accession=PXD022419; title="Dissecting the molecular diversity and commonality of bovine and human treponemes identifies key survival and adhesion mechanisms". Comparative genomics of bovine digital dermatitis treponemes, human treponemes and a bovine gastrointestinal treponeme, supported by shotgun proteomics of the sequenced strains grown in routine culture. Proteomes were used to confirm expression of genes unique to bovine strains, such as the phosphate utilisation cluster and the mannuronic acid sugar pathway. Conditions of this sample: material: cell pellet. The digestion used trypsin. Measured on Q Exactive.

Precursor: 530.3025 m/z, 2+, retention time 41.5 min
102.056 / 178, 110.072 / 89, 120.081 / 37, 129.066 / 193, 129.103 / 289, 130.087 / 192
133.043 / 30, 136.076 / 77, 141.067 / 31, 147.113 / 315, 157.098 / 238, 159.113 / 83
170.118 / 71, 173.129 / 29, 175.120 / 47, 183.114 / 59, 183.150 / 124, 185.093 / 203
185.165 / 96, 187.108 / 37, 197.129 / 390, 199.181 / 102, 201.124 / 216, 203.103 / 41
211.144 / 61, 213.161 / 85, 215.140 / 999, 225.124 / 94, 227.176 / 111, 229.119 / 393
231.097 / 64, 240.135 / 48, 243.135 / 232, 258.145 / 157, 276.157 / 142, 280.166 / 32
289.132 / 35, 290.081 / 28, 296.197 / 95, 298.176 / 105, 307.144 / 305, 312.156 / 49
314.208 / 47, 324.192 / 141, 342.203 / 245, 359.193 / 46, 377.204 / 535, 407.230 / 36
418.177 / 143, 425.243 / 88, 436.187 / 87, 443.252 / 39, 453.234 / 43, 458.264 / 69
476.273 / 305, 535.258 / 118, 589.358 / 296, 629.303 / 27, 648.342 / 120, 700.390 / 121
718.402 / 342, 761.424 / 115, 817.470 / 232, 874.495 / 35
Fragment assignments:
* 147.113 = y1
* 276.157 = y2
* 377.204 = y3
* 476.273 = y4
* 589.358 = y5
* 718.402 = y6
* 817.470 = y7
* 243.135 = b2
* 342.203 = b3
* 129.103 = y1-H2O
* 130.087 = y1-NH3
* 258.145 = y2-H2O
* 359.193 = y3-H2O
* 458.264 = y4-H2O
* 700.390 = y6-H2O
* 225.124 = b2-H2O
* 324.192 = b3-H2O
* 453.234 = b4-H2O
* 102.056 = a1
* 215.140 = a2
* 314.208 = a3
* 173.129 = VT-CO internal
* 183.114 = VT-H2O internal
* 185.165 = IV-CO internal
* 201.124 = VT internal
* 203.103 = TE-CO internal
* 213.161 = IV internal
* 229.119 = VE internal
* 231.097 = TE internal
* 443.252 = EIVT internal
Plausible peptides:
1. EIVEIVTEK | confident
Monoisotopic mass: 1058.5859 Da
Mass error: +4.2 ppm
Intensity explained: 64%
Bond coverage: 7 of 8
Residues whose order the peaks leave open: E1-I2